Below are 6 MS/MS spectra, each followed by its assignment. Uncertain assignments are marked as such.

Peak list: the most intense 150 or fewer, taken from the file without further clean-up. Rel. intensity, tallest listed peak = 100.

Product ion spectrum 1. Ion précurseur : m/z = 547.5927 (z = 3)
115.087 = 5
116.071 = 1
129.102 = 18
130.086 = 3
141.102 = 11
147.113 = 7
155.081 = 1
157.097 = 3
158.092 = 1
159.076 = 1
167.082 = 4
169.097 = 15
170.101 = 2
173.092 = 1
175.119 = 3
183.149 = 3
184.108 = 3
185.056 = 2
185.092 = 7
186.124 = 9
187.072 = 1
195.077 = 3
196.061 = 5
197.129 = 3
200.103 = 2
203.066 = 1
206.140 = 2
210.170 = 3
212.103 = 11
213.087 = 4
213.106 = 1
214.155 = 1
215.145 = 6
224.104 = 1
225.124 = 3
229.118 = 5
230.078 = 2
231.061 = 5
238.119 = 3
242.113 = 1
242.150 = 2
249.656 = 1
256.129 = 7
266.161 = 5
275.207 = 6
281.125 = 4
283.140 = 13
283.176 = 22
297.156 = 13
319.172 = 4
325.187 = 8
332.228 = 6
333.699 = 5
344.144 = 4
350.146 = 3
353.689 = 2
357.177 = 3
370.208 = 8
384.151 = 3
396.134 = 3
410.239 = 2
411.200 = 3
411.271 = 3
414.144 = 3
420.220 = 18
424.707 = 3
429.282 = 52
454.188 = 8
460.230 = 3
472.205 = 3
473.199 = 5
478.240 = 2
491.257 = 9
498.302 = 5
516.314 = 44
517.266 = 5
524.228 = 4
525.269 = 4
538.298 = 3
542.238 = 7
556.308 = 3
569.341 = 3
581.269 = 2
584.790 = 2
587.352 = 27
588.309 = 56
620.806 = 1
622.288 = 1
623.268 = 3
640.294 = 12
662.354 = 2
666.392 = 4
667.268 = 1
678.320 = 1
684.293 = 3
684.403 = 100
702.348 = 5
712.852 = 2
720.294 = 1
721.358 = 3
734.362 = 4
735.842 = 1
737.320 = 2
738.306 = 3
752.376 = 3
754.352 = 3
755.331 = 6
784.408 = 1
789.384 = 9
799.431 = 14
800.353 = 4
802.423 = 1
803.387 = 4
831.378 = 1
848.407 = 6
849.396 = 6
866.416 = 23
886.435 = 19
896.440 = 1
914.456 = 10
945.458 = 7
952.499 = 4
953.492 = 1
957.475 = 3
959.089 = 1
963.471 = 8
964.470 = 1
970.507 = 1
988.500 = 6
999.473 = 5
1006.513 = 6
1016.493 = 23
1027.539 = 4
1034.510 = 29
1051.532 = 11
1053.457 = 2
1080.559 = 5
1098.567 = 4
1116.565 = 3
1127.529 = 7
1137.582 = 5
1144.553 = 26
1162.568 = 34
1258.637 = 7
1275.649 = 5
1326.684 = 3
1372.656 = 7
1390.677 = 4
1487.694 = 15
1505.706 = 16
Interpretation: AN[+0.9840]NTAPNAPSNPATGSR (about even) / ANN[+0.9840]TAPNAPSNPATGSR (less likely)
Protein match: Putative Surface associated S-layer protein (NCAV_0187, A0A2K5AP30)
Identified fragments (first sequence): 175.12 y1, 319.17 y3, 420.22 y4, 491.26 y5, 588.31 y6, 702.35 y7, 789.38 y8, 886.44 y9, 957.48 y10, 584.79 y12^2, 187.07 b2, 473.20 b5, 684.29 b7, 755.33 b8, 1053.46 b11, 158.09 y1-NH3, 384.15 b4-H2O, 667.27 b7-NH3, 737.32 b8-H2O, 738.31 b8-NH3, 159.08 a2

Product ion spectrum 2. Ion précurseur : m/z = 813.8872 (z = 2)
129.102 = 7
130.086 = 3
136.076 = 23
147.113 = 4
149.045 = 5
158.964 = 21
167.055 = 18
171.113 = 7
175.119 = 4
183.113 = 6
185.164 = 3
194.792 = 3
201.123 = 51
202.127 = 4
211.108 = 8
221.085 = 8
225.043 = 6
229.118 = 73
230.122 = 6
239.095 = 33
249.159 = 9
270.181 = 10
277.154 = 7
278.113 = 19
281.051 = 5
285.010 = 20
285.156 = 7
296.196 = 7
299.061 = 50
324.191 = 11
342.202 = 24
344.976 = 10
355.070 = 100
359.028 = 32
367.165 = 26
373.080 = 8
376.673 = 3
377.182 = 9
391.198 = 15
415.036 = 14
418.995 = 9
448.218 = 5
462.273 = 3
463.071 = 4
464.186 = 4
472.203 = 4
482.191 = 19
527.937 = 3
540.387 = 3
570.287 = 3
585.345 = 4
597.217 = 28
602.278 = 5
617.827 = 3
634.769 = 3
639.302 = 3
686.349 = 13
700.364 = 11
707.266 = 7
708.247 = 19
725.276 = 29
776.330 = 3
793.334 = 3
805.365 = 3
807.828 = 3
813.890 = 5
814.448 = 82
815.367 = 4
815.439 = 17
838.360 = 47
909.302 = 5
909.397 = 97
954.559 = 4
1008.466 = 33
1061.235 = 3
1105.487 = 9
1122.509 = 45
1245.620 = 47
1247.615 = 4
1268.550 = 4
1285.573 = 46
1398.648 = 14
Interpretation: EVIYNVALQDDGM[+31.9898]K (highly likely)
Mass error: -0.5 ppm
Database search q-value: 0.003
Protein match: Uncharacterized protein (NCAV_1162, A0A2K5ARU7)
Order not fixed by the main ion series: E1-V2, G12-M13
Identified fragments: 147.11 y1, 367.17 y3, 482.19 y4, 597.22 y5, 725.28 y6, 838.36 y7, 909.40 y8, 1008.47 y9, 1122.51 y10, 1285.57 y11, 1398.65 y12, 229.12 b2, 342.20 b3, 129.10 y1-H2O, 130.09 y1-NH3, 707.27 y6-H2O, 708.25 y6-NH3, 1105.49 y10-NH3, 1268.55 y11-NH3, 211.11 b2-H2O, 324.19 b3-H2O, 602.28 b5-NH3, 700.36 b6-H2O, 201.12 a2, 813.89 p^2, 171.11 internal VA, 249.16 internal IY-CO, 277.15 internal IY, 278.11 internal YN, 285.16 internal NVA, 377.18 internal YNV, 391.20 internal IYN, 448.22 internal YNVA, 472.20 internal LQDD, 136.08 imm. Y, 202.13 a2+i, 230.12 b2+i

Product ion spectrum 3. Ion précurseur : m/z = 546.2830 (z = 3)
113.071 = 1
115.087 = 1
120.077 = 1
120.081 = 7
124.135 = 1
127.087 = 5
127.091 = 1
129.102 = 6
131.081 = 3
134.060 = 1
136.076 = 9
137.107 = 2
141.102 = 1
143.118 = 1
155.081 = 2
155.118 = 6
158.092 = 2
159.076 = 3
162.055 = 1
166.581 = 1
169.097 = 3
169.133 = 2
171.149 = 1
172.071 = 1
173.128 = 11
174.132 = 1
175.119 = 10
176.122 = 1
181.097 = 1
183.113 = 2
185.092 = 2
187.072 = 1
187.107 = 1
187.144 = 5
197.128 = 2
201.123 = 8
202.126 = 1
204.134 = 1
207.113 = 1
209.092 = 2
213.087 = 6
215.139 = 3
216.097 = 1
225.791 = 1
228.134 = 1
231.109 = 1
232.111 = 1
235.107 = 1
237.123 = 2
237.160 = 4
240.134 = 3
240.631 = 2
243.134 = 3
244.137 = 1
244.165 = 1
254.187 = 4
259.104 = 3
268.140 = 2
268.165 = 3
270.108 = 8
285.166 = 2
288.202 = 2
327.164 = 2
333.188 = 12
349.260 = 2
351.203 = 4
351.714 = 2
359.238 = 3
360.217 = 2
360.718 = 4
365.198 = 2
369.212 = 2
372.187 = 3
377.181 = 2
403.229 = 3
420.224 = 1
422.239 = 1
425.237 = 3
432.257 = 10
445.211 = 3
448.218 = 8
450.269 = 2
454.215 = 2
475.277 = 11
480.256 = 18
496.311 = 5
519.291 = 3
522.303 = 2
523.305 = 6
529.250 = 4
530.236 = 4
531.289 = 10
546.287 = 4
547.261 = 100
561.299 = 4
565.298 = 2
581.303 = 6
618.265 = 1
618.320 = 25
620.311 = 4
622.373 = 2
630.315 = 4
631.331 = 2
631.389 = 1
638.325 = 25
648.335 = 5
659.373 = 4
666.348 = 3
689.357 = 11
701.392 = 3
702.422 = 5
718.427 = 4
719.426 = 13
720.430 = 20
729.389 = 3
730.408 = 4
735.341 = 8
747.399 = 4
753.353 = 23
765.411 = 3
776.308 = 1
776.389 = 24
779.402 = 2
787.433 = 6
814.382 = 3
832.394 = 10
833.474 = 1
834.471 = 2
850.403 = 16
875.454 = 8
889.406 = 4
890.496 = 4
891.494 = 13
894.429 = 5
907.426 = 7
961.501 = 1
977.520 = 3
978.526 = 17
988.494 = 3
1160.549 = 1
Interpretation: [+26.0157]-VKIEYAGPDGTFGTR (highly likely)
Mass error: +0.9 ppm
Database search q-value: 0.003
Protein match: Putative Surface associated S-layer protein (NCAV_0187, A0A2K5AP30)
Order not fixed by the main ion series: V1-K2, I3-E4, G13-T14
Identified fragments: 175.12 y1, 333.19 y3, 480.26 y4, 240.63 y4^2, 581.30 y5, 638.33 y6, 753.35 y7, 377.18 y7^2, 850.40 y8, 907.43 y9, 454.22 y9^2, 254.19 b2, 496.31 b4, 659.37 b5, 730.41 b6, 787.43 b7, 158.09 y1-NH3, 620.31 y6-H2O, 735.34 y7-H2O, 832.39 y8-H2O, 889.41 y9-H2O, 445.21 y9-H2O^2, 237.16 b2-NH3, 349.26 b3-H2O, 702.42 a6, 270.11 internal GPD, 120.08 imm. F, 136.08 imm. Y, 176.12 y1+i

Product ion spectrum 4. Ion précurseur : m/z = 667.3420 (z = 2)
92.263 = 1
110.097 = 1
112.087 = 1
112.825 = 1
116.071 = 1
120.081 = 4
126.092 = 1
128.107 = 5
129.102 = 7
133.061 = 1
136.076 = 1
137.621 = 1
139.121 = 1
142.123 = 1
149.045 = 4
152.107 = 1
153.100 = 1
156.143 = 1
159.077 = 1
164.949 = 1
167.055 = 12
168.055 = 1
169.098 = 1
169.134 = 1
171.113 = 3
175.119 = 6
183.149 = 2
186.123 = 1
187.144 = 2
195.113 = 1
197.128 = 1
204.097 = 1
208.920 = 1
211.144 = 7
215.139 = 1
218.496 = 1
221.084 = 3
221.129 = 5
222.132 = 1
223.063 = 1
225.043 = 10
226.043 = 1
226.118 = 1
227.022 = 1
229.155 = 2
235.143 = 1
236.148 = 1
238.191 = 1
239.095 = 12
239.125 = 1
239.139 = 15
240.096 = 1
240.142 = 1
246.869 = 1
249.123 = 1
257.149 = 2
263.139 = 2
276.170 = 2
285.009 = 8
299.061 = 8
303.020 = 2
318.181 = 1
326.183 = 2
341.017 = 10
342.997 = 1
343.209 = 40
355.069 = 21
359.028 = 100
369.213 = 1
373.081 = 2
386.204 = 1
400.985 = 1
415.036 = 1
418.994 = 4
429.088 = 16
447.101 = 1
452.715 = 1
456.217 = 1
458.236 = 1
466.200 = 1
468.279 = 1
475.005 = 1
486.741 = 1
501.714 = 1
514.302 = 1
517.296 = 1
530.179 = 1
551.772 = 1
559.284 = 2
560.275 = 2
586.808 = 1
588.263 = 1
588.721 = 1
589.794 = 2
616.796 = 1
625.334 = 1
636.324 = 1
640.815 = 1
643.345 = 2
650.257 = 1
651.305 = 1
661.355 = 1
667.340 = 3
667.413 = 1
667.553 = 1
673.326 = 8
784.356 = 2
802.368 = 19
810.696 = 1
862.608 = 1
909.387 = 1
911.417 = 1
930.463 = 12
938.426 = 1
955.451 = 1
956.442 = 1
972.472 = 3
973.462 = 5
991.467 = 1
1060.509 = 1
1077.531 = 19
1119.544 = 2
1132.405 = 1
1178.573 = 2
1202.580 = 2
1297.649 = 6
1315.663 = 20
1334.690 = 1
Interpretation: [+42.0106]-LTFKENTDPAR (highly likely)
Mass error: +1.5 ppm
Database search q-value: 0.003
Protein match: Putative Surface associated S-layer protein (NCAV_0187, A0A2K5AP30)
Order not fixed by the main ion series: P9-A10
Identified fragments: 175.12 y1, 343.21 y3, 458.24 y4, 559.28 y5, 673.33 y6, 802.37 y7, 930.46 y8, 1077.53 y9, 1178.57 y10, 589.79 y10^2, 257.15 b2, 661.36 b5, 991.47 b8, 326.18 y3-NH3, 784.36 y7-H2O, 1060.51 y9-NH3, 239.14 b2-H2O, 386.20 b3-H2O, 514.30 b4-H2O, 643.35 b5-H2O, 973.46 b8-H2O, 128.11 a1, 229.16 a2, 667.34 p^2, 112.09 imm. R-NH3, 120.08 imm. F, 240.14 b2-H2O+i

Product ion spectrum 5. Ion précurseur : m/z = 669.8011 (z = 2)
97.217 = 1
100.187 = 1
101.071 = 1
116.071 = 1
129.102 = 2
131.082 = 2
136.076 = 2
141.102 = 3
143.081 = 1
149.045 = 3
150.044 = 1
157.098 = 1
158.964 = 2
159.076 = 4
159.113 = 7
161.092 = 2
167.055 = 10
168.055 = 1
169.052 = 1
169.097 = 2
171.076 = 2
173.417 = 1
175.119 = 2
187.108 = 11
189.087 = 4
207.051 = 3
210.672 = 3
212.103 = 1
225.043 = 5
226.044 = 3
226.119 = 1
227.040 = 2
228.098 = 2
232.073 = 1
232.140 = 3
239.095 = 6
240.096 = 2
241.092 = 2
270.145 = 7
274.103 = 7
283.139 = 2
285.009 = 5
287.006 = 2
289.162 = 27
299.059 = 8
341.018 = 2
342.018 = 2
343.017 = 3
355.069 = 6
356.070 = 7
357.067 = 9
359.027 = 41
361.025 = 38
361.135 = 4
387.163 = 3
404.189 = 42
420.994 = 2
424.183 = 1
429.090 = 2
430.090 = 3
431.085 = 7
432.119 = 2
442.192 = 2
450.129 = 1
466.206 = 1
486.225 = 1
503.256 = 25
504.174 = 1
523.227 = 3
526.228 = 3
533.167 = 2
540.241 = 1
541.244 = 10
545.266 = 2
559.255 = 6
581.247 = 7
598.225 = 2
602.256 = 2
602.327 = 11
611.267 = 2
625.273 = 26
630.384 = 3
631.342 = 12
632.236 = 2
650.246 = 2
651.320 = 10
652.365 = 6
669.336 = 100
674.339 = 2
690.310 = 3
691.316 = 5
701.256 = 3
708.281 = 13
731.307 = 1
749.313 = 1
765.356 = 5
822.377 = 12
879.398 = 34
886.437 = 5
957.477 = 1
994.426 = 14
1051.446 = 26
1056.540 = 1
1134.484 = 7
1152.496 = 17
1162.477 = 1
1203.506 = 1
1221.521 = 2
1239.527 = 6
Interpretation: VSTGDGGM[+31.9898]VVDGGR (highly likely)
Mass error: -0.4 ppm
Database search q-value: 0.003
Protein match: Putative subtilase family protein (NCAV_0189, A0A2K5AP55)
Order not fixed by the main ion series: none
Identified fragments: 175.12 y1, 232.14 y2, 289.16 y3, 404.19 y4, 503.26 y5, 602.33 y6, 765.36 y7, 822.38 y8, 879.40 y9, 994.43 y10, 1051.45 y11, 526.23 y11^2, 1152.50 y12, 1239.53 y13, 187.11 b2, 387.16 y4-NH3, 1134.48 y12-H2O, 1221.52 y13-H2O, 611.27 y13-H2O^2, 169.10 b2-H2O, 270.15 b3-H2O, 442.19 b5-H2O, 159.11 a2, 131.08 internal TG-CO, 159.08 internal TG, 161.09 internal ST-CO, 171.08 internal ST-H2O, 189.09 internal ST, 274.10 internal TGD, 361.14 internal STGD

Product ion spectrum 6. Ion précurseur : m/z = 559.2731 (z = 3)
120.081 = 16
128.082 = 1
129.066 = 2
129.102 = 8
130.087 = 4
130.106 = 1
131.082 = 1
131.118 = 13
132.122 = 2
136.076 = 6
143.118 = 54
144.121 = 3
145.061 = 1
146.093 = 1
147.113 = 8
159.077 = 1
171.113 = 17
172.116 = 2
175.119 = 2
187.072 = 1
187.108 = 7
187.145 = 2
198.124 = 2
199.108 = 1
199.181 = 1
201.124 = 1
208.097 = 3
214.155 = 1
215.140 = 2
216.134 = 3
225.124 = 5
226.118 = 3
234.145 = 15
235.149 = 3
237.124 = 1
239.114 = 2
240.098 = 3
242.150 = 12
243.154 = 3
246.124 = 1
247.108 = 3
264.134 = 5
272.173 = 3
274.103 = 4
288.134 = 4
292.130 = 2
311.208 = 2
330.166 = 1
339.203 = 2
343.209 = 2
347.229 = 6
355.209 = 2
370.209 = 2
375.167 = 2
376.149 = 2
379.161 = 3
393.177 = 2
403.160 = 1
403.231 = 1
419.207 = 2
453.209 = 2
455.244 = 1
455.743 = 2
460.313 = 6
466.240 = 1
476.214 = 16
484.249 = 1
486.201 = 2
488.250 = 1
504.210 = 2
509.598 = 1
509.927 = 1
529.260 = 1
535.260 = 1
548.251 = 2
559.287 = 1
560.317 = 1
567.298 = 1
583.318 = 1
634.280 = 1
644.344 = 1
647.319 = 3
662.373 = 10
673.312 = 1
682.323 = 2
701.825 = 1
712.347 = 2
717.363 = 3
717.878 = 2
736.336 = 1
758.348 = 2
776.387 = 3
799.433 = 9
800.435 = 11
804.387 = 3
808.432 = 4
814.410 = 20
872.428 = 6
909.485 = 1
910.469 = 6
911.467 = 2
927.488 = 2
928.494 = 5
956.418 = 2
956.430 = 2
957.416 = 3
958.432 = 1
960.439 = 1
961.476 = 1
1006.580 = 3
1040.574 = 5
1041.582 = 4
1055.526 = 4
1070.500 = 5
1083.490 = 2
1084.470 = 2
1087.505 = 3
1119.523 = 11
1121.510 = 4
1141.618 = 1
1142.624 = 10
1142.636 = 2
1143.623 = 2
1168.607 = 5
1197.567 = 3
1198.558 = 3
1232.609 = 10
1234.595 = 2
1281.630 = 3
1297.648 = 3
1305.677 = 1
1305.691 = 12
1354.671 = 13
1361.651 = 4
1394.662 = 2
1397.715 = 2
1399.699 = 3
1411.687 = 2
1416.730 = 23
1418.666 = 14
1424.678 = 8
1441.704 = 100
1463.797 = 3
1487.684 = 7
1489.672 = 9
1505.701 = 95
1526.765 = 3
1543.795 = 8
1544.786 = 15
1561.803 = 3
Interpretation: not identified

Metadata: The sample material stems from Candidatus Nitrosocaldus cavascurensis. Proteins were cut into peptides with trypsin. Mass spectrometer used: Q Exactive HF. Peaks come from MaxQuant's processed lists, in which most multiply charged fragments are given as 1+.